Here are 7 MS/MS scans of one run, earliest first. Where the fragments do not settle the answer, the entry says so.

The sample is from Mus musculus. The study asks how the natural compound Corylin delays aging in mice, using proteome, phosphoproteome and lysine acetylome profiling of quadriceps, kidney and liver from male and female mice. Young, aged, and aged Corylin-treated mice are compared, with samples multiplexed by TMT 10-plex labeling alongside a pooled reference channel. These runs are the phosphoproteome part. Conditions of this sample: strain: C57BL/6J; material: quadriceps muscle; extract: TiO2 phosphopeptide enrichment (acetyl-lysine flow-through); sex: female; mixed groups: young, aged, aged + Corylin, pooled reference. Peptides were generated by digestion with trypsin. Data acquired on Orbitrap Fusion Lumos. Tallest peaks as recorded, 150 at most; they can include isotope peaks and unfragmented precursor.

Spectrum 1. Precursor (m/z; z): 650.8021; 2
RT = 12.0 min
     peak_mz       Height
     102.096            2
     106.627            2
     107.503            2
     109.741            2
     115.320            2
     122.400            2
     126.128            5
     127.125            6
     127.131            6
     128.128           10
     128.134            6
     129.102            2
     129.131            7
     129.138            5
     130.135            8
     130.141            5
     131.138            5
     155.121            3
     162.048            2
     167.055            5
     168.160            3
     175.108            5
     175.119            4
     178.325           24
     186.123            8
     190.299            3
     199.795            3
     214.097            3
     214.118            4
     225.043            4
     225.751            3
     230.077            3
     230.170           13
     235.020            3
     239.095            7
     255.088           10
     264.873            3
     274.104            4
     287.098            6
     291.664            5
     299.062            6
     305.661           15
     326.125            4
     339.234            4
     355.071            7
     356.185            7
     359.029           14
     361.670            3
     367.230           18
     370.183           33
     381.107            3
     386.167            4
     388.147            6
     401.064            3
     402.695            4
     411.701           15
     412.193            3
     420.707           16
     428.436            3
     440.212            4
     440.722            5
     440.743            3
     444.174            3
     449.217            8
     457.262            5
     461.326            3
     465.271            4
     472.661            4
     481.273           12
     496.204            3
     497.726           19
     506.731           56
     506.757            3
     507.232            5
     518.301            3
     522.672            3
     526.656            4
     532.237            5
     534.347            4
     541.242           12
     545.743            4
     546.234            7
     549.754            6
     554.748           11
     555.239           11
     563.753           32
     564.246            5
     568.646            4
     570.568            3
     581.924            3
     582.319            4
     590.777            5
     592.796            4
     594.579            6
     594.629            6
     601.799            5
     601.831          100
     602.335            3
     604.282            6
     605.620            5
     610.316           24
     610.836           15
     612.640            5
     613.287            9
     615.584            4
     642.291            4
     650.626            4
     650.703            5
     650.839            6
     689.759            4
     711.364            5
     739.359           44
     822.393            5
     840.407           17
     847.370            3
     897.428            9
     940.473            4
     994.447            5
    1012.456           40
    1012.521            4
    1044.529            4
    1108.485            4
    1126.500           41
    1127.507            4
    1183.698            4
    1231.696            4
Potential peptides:
  [+229.1629]-HNEETGDNVG, probability 99%
Formula: C49[13C]4H82N15[15N]O22
Error: +0.2 ppm
Bonds covered: 9 of 9
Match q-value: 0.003
Protein match: CDGSH iron-sulfur domain-containing protein 1 (Cisd1, Q91WS0)
Protein's organism: Mus musculus
Observed mass: 1299.590 Da
Specificity: one end was not made by the enzyme
Fragment annotation: 175.108 y2; 367.230 b1; 481.273 b2; 610.316 b3; 739.359 b4; 840.407 b5; 420.707 b5²⁺; 897.428 b6; 449.217 b6²⁺; 1012.456 b7; 506.731 b7²⁺; 1126.500 b8; 563.753 b8²⁺; 613.287 b9²⁺; 386.167 y4-H2O; 444.174 y5-NH3; 822.393 b5-H2O; 411.701 b5-H2O²⁺; 412.193 b5-NH3²⁺; 440.212 b6-H2O²⁺; 994.447 b7-H2O; 497.726 b7-H2O²⁺; 1108.485 b8-H2O; 554.748 b8-H2O²⁺; 555.239 b8-NH3²⁺; 604.282 b9-H2O²⁺; 339.234 a1; 582.319 a3; 711.364 a4; 642.291 parent-NH3²⁺; 186.123 NV-CO internal; 214.118 NV internal; 230.077 DN internal; 274.104 TGD internal; 287.098 GDN internal; 388.147 TGDN internal; 230.170 tag ion; 126.128 reporter; 127.125 reporter; 127.131 reporter; 128.128 reporter; 128.134 reporter; 129.131 reporter; 129.138 reporter; 130.135 reporter; 130.141 reporter; 131.138 reporter; 507.232 b7²⁺+i; 1127.507 b8+i

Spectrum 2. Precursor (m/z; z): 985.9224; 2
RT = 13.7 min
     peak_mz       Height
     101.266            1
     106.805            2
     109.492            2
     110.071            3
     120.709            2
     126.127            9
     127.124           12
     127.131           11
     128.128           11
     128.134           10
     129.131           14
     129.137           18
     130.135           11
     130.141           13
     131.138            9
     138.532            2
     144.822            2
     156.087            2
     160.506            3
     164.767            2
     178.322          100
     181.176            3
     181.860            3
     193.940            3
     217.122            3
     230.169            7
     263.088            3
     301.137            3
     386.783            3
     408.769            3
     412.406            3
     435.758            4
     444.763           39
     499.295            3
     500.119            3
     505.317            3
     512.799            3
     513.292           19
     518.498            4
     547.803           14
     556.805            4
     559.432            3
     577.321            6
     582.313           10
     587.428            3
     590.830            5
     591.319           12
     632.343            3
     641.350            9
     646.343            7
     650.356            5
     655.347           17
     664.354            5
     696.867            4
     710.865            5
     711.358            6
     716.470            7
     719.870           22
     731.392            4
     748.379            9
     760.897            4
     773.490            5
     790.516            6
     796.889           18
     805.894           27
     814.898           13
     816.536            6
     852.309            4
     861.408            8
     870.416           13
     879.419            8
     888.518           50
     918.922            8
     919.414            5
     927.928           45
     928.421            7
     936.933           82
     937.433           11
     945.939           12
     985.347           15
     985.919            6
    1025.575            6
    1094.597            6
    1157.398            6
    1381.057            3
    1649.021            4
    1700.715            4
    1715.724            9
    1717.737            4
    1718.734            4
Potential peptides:
  [+229.1629]-K[+229.1629]EGDHS[+79.9663]SQEGDED, probability 90%
  [+229.1629]-K[+229.1629]EGDHSS[+79.9663]QEGDED, probability 10%
The doubt is over which residue is modified.
Formula: C70[13C]8H122N19[15N]2O36P
Error: -0.3 ppm
Bonds covered: 6 of 12
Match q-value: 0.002
Protein match: Histidine-rich calcium-binding protein (Hrc, Q9WVE4)
Protein's organism: Mus musculus
Observed mass: 1969.830 Da
Specificity: one end was not made by the enzyme
Fragment annotation for the first candidate: 263.088 y2; 587.428 b1; 716.470 b2; 773.490 b3; 888.518 b4; 1025.575 b5; 1157.398 y11-H3PO4; 1094.597 b6-H3PO4; 547.803 b6-H3PO4²⁺; 591.319 b7-H3PO4²⁺; 655.347 b8-H3PO4²⁺; 719.870 b9-H3PO4²⁺; 748.379 b10-H3PO4²⁺; 805.894 b11-H3PO4²⁺; 870.416 b12-H3PO4²⁺; 559.432 a1; 936.933 parent-H3PO4²⁺; 985.919 parent²⁺; 110.071 H immonium; 230.169 tag ion; 126.127 reporter; 127.124 reporter; 127.131 reporter; 128.128 reporter; 128.134 reporter; 129.131 reporter; 129.137 reporter; 130.135 reporter; 130.141 reporter; 131.138 reporter; 937.433 parent-H3PO4²⁺+i

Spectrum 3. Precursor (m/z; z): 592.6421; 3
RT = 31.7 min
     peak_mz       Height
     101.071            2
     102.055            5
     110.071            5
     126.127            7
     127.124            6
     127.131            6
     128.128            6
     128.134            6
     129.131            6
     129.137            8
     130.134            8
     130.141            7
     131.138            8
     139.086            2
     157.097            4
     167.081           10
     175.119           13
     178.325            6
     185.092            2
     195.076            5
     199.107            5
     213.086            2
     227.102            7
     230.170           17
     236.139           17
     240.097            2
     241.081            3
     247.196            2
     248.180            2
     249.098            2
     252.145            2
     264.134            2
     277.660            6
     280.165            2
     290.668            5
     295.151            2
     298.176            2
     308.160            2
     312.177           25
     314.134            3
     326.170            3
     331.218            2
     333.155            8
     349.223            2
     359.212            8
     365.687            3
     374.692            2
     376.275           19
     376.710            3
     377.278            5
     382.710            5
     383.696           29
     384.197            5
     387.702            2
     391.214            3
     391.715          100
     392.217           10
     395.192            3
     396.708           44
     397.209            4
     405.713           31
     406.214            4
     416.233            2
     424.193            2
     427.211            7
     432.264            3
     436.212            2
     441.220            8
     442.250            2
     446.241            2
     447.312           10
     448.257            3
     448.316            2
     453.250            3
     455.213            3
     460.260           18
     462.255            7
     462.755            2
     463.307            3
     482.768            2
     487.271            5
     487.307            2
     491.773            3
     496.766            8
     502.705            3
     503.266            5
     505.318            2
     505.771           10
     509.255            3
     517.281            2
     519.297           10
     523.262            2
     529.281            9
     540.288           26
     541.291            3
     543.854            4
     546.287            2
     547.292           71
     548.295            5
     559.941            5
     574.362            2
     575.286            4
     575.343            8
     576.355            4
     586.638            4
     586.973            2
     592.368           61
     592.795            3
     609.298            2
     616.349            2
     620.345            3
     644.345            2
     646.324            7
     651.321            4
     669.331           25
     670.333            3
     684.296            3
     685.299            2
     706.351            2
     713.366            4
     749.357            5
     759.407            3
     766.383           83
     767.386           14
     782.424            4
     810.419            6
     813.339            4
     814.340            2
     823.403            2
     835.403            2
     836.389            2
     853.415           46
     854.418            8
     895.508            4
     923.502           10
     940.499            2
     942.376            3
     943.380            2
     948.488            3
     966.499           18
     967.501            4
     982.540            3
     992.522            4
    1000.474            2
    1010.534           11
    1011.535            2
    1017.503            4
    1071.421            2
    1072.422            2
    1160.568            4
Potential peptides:
  [+229.1629]-ETSPS[-18.0106]PLSPEVEHR, probability 85%
Formula: C74[13C]4H123N20[15N]O26
Error: -0.4 ppm
Bonds covered: 13 of 13
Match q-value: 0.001
Protein match: Cardiomyopathy-associated protein 5 (Cmya5, Q70KF4)
Protein's organism: Mus musculus
Observed mass: 1774.904 Da
Fragment annotation: 175.119 y1; 312.177 y2; 441.220 y3; 540.288 y4; 669.331 y5; 766.383 y6; 383.696 y6²⁺; 853.415 y7; 427.211 y7²⁺; 966.499 y8; 359.212 b1; 460.260 b2; 547.292 b3; 644.345 b4; 713.366 b5; 810.419 b6; 923.502 b7; 1010.534 b8; 295.151 y2-NH3; 424.193 y3-NH3; 523.262 y4-NH3; 651.321 y5-H2O; 749.357 y6-NH3; 374.692 y6-H2O²⁺; 835.403 y7-H2O; 836.389 y7-NH3; 948.488 y8-H2O; 442.250 b2-H2O; 529.281 b3-H2O; 992.522 b8-H2O; 331.218 a1; 432.264 a2; 519.297 a3; 616.349 a4; 782.424 a6; 895.508 a7; 982.540 a8; 586.638 parent-H2O³⁺; 139.086 PS[-18.0106]-CO internal; 157.097 SP-CO internal; 167.081 PS[-18.0106] internal; 185.092 SP internal; 199.107 PE-CO internal; 227.102 PE internal; 264.134 PS[-18.0106]P internal; 280.165 S[-18.0106]PL internal; 298.176 PLS internal; 308.160 PEV-H2O internal; 314.134 SPE internal; 326.170 PEV internal; 455.213 PEVE internal; 102.055 E immonium; 110.071 H immonium; 230.170 tag ion; 126.127 reporter; 127.124 reporter; 127.131 reporter; 128.128 reporter; 128.134 reporter; 129.131 reporter; 129.137 reporter; 130.134 reporter; 130.141 reporter; 131.138 reporter; 384.197 y6²⁺+i; 541.291 y4+i; 548.295 b3+i; 586.973 parent-H2O³⁺+i; 670.333 y5+i; 767.386 y6+i; 854.418 y7+i; 967.501 y8+i; 1011.535 b8+i

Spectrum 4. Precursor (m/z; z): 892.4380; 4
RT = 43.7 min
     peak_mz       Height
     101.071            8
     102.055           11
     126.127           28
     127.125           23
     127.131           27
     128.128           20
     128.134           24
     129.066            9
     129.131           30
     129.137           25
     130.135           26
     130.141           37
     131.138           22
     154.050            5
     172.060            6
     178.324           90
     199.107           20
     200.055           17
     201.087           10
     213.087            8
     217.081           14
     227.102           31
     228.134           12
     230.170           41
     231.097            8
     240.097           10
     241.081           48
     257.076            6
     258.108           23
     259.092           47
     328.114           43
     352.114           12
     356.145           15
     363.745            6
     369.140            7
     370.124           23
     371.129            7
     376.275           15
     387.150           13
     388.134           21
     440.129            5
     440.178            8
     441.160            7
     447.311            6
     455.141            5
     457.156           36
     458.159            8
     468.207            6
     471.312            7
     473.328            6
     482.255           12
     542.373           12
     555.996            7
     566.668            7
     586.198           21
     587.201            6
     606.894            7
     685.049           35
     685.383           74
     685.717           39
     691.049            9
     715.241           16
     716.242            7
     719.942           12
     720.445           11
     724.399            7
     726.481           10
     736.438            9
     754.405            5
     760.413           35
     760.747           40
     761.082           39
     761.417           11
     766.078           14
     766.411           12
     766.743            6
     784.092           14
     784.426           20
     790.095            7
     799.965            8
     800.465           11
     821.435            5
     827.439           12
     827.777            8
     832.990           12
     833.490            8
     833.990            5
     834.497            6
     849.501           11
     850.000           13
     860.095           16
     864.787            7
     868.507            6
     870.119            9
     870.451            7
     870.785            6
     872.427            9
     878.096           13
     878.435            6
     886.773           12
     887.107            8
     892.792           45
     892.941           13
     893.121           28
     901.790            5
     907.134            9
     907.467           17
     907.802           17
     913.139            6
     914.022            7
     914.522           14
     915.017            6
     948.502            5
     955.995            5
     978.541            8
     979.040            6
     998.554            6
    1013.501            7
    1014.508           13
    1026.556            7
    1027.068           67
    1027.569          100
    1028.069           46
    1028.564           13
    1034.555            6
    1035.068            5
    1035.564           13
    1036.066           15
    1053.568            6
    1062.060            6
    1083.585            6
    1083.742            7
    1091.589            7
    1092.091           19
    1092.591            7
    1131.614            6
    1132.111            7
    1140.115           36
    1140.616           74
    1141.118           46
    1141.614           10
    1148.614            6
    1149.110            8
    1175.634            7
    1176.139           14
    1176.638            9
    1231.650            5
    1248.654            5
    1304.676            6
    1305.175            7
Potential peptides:
  [+229.1629]-T[+79.9663]EQVEEEAQEEEEVQEEEK[+229.1629]PRPK[+229.1629], probability 80%
Observed mass: 3565.723 Da
Fragment annotation: 376.275 y1; 473.328 y2; 726.481 y4; 363.745 y4²⁺; 1083.742 y5; 542.373 y5²⁺; 606.894 y6²⁺; 799.965 y9²⁺; 849.501 y10²⁺; 566.668 y10³⁺; 914.022 y11²⁺; 978.541 y12²⁺; 1034.555 y13-NH3²⁺; 101.071 Q immonium; 102.055 E immonium; 230.170 tag ion; 126.127 reporter; 127.125 reporter; 127.131 reporter; 128.128 reporter; 128.134 reporter; 129.131 reporter; 129.137 reporter; 130.135 reporter; 130.141 reporter; 131.138 reporter; 800.465 y9²⁺+i; 850.000 y10²⁺+i; 914.522 y11²⁺+i; 915.017 y11²⁺+2i; 979.040 y12²⁺+i

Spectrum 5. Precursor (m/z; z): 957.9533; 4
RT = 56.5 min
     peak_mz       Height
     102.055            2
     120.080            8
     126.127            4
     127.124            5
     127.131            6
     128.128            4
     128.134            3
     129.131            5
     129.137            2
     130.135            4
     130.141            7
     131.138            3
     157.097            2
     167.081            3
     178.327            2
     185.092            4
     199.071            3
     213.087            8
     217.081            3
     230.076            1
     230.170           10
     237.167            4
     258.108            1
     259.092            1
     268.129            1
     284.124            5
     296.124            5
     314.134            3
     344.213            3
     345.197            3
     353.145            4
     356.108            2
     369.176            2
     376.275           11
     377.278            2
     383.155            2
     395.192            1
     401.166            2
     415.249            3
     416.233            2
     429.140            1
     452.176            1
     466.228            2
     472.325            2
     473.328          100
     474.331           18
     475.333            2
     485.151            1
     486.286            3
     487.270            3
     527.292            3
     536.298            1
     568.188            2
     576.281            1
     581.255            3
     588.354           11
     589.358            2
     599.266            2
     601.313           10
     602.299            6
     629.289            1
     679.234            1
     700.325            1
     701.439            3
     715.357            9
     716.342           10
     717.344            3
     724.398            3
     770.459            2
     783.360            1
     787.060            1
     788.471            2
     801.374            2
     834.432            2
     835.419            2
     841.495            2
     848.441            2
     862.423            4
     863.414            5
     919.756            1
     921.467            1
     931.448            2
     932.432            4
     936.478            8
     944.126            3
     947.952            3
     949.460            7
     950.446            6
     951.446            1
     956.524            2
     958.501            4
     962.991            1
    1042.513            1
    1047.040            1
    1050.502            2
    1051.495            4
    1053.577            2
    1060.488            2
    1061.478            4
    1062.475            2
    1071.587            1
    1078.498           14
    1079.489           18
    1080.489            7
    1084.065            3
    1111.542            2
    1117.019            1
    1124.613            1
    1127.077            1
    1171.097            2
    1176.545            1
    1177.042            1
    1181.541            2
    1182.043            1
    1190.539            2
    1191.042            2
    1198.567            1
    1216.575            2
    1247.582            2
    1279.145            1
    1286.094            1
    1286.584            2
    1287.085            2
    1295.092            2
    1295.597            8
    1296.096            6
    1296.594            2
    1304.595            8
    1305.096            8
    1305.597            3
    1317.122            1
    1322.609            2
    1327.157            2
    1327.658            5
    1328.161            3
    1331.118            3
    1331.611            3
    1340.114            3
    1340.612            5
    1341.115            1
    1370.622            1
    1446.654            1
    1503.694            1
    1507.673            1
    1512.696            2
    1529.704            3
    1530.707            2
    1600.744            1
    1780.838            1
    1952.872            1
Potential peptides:
  [+229.1629]-NAADNFSEPSESSGAIT[+79.9663]ARDEIDAPN[+0.9840]ASLDPK[+229.1629], probability 90%
Formula: C152[13C]8H253N40[15N]2O64P
Error: +1.6 ppm
Bonds covered: 15 of 31
Protein match: Titin (Ttn, A2ASS6)
Protein's organism: Mus musculus
Observed mass: 3827.784 Da
Fragment annotation: 376.275 y1; 473.328 y2; 237.167 y2²⁺; 588.354 y3; 701.439 y4; 788.471 y5; 1071.587 y8; 536.298 y8²⁺; 921.467 y15²⁺; 344.213 b1; 415.249 b2; 486.286 b3; 601.313 b4; 715.357 b5; 862.423 b6; 949.460 b7; 1078.498 b8; 770.459 y5-H2O; 841.495 y6-H2O; 1053.577 y8-H2O; 527.292 y8-H2O²⁺; 1124.613 y9-H2O; 962.991 y16-H3PO4²⁺; 1127.077 y20-H3PO4²⁺; 1327.157 y24-H3PO4²⁺; 931.448 b7-H2O; 932.432 b7-NH3; 1060.488 b8-H2O; 1061.478 b8-NH3; 1295.092 b23-H3PO4²⁺; 834.432 a6; 1050.502 a8; 157.097 PS-CO internal; 167.081 PS-H2O internal; 185.092 PS internal; 199.071 SE-H2O internal; 213.087 PN[+0.9840] internal; 217.081 SE internal; 230.076 DN internal; 258.108 AAD internal; 284.124 DAP internal; 296.124 SEP-H2O internal; 314.134 SEP internal; 401.166 SEPS internal; 599.266 PN[+0.9840]ASLD internal; 102.055 E immonium; 120.080 F immonium; 230.170 tag ion; 126.127 reporter; 127.124 reporter; 127.131 reporter; 128.128 reporter; 128.134 reporter; 129.131 reporter; 129.137 reporter; 130.135 reporter; 130.141 reporter; 131.138 reporter; 377.278 y1+i; 474.331 y2+i; 475.333 y2+2i; 589.358 y3+i; 1062.475 b8-NH3+i; 1327.658 y24-H3PO4²⁺+i; 1328.161 y24-H3PO4²⁺+2i

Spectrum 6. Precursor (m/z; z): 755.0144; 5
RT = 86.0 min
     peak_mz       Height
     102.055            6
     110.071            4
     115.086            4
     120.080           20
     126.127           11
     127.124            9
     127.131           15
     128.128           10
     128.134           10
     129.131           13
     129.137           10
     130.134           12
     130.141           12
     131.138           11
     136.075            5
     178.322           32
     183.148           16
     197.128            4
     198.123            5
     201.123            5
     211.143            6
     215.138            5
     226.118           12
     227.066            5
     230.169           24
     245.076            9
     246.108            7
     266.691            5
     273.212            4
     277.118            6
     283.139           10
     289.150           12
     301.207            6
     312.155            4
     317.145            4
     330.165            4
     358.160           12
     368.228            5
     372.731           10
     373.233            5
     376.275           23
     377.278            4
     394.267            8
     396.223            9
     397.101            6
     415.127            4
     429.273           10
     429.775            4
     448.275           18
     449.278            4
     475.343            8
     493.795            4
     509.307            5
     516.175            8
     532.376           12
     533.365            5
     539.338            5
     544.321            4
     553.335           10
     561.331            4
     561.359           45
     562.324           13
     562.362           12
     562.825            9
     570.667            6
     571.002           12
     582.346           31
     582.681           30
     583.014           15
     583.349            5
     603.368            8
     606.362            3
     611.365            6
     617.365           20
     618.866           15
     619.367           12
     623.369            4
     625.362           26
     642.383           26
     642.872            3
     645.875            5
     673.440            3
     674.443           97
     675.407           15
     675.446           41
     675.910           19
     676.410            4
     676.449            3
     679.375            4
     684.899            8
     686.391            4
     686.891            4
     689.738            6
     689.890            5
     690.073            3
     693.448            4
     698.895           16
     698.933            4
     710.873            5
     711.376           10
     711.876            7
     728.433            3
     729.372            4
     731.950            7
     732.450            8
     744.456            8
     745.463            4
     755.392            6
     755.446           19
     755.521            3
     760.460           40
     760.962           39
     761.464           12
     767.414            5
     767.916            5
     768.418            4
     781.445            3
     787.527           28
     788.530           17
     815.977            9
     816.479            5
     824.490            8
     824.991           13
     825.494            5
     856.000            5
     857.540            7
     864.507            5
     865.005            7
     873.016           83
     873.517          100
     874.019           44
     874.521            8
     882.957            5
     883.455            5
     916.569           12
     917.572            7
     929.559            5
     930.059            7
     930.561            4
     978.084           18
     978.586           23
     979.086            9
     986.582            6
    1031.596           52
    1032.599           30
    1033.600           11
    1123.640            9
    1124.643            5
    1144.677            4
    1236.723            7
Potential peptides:
  [+229.1629]-AFLLIEDLTGSC[+45.9877]FEPLPQGLLLHELPDRK[+229.1629] via the M+2 peak, probability 99%
Formula: C167[13C]8H280N38[15N]2O47S2
Bonds covered: 22 of 28
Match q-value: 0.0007
Protein match: Fat storage-inducing transmembrane protein 1 (Fitm1, Q91V79)
Protein's organism: Mus musculus
Observed mass: 3770.036 Da (M+2 peak)
Fragment annotation: 376.275 y1; 532.376 y2; 266.691 y2²⁺; 744.456 y4; 372.731 y4²⁺; 857.540 y5; 429.273 y5²⁺; 986.582 y6; 493.795 y6²⁺; 1123.640 y7; 562.324 y7²⁺; 1236.723 y8; 618.866 y8²⁺; 675.407 y9²⁺; 731.950 y10²⁺; 760.460 y11²⁺; 824.490 y12²⁺; 873.016 y13²⁺; 582.346 y13³⁺; 929.559 y14²⁺; 978.084 y15²⁺; 301.207 b1; 448.275 b2; 561.359 b3; 674.443 b4; 787.527 b5; 916.569 b6; 1031.596 b7; 1144.677 b8; 815.977 y12-NH3²⁺; 864.507 y13-NH3²⁺; 273.212 a1; 533.365 a3; 183.148 PL-CO internal; 197.128 LT-H2O internal; 198.123 PQ-CO internal; 211.143 PL internal; 215.138 LT internal; 226.118 PQ internal; 227.066 ED-H2O internal; 245.076 ED internal; 246.108 TGS internal; 277.118 FE internal; 283.139 PQG internal; 312.155 DLT-H2O internal; 330.165 DLT internal; 358.160 IED internal; 396.223 LPQG internal; 509.307 PQGLL internal; 606.362 PLPQGL internal; 102.055 E immonium; 110.071 H immonium; 120.080 F immonium; 230.169 tag ion; 126.127 reporter; 127.124 reporter; 127.131 reporter; 128.128 reporter; 128.134 reporter; 129.131 reporter; 129.137 reporter; 130.134 reporter; 130.141 reporter; 131.138 reporter; 373.233 y4²⁺+i; 377.278 y1+i; 429.775 y5²⁺+i; 449.278 b2+i; 562.362 b3+i; 562.825 y7²⁺+i; 582.681 y13³⁺+i; 583.014 y13³⁺+2i; 583.349 y13³⁺+3i; 619.367 y8²⁺+i; 675.446 b4+i; 675.910 y9²⁺+i; 676.410 y9²⁺+2i; 676.449 b4+2i; 732.450 y10²⁺+i; 745.463 y4+i; 760.962 y11²⁺+i; 761.464 y11²⁺+2i; 788.530 b5+i; 816.479 y12-NH3²⁺+i; 824.991 y12²⁺+i; 825.494 y12²⁺+2i; 865.005 y13-NH3²⁺+i; 873.517 y13²⁺+i; 874.019 y13²⁺+2i; 874.521 y13²⁺+3i; 917.572 b6+i; 930.059 y14²⁺+i; 930.561 y14²⁺+2i; 978.586 y15²⁺+i; 979.086 y15²⁺+2i; 1032.599 b7+i; 1033.600 b7+2i; 1124.643 y7+i

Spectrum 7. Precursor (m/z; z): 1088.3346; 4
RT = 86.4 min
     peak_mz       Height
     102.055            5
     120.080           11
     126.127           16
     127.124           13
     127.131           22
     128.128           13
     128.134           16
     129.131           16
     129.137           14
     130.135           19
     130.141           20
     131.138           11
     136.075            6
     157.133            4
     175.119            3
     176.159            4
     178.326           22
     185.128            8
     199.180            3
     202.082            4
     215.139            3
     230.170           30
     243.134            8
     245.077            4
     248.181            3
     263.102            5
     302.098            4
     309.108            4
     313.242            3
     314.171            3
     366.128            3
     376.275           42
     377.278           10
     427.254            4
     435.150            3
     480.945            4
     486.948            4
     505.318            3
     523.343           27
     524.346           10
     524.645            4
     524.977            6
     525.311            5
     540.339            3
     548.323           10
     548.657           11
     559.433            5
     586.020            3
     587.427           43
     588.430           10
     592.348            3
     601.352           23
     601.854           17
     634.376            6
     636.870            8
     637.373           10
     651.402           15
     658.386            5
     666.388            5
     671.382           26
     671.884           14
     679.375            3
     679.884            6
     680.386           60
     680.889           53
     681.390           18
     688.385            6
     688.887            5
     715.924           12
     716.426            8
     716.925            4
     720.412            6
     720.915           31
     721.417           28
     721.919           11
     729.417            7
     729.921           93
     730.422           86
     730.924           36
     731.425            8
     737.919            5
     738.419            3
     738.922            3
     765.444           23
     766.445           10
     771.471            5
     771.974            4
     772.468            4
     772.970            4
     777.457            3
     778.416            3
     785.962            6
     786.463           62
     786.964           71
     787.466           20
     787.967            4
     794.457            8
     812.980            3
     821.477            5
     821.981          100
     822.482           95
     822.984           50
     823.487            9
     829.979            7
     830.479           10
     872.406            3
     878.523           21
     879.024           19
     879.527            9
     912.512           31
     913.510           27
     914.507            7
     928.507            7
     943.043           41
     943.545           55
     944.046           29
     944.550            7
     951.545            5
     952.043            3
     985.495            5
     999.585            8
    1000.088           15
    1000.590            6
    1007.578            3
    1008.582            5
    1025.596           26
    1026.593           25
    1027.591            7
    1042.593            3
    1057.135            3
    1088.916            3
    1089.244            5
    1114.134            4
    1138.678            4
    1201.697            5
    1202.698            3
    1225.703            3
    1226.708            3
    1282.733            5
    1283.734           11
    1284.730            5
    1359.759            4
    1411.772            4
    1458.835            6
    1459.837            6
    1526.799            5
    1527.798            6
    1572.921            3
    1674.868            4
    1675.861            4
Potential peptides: no reliable match
Observed mass: 4349.309 Da